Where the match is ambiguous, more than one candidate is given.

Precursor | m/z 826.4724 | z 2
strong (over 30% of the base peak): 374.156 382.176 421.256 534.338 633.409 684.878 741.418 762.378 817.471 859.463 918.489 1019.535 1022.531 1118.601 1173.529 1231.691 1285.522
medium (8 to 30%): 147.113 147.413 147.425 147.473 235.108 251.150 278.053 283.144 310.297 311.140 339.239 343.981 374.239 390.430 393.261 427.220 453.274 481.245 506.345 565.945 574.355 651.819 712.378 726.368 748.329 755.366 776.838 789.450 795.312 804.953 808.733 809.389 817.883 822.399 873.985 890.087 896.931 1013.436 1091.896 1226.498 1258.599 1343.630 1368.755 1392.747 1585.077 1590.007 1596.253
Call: GIIHLVTESQSLNIK (prob. 0.99)
Formula: C73H126N20O23 | Calculated mass: 1650.9305 Da | Error: -0.1 ppm | Explained intensity: 46% | Measured neutral mass: 1650.930 Da
Peak assignments: 147.113: y(1), 251.150: int. IH, 374.239: y(3), 393.261: a(4), 421.256: b(4), 506.345: a(5), 534.338: b(5), 574.355: y(5), 633.409: b(6), 684.878: y(12)++, 741.418: y(13)++, 789.450: y(7), 817.471: precursor-H2O++, 918.489: y(8), 1019.535: y(9), 1118.601: y(10), 1231.691: y(11), 1368.755: y(12), 1392.747: b(13)

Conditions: Sample details: run type: standard. Precursor fragmentation: HCD. Sample: chemically synthesised peptides.